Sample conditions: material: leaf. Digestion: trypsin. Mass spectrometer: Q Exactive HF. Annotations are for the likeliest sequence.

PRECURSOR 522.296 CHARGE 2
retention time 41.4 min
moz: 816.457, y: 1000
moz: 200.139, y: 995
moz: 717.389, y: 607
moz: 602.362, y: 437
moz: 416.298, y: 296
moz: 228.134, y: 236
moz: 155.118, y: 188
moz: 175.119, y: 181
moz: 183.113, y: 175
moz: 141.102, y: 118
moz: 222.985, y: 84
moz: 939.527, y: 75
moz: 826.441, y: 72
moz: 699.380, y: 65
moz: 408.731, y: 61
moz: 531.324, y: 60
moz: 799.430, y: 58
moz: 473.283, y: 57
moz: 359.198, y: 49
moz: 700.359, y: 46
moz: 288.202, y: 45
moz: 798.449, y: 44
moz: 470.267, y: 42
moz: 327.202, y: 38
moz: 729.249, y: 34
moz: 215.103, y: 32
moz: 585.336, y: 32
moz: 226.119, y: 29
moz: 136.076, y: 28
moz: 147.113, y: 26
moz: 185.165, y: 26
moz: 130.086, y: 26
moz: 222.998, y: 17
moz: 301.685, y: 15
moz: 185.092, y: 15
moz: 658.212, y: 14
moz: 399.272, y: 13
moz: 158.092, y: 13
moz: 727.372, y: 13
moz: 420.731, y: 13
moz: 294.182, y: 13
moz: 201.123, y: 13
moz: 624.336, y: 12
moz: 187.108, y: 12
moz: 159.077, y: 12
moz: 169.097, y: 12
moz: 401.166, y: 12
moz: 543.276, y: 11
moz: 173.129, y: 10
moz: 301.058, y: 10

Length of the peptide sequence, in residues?
The peptide has 9 residues.

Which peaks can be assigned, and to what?
816.457 = y7, 200.139 = a2, 717.389 = y6, 602.362 = y5, 416.298 = y3, 228.134 = b2, 175.119 = y1, 699.380 = y6-H2O, 408.731 = y7(2+), 531.324 = y4, 799.430 = y7-NH3, 359.198 = y6(2+), 700.359 = y6-NH3, 288.202 = y2, 798.449 = y7-H2O, 327.202 = b3, 215.103 = internal VD, 585.336 = y5-NH3, 301.685 = y5(2+), 399.272 = y3-NH3, 158.092 = y1-NH3, 187.108 = internal VD-CO, 401.166 = internal VDAD

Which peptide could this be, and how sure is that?
NIVDADKLR [confident]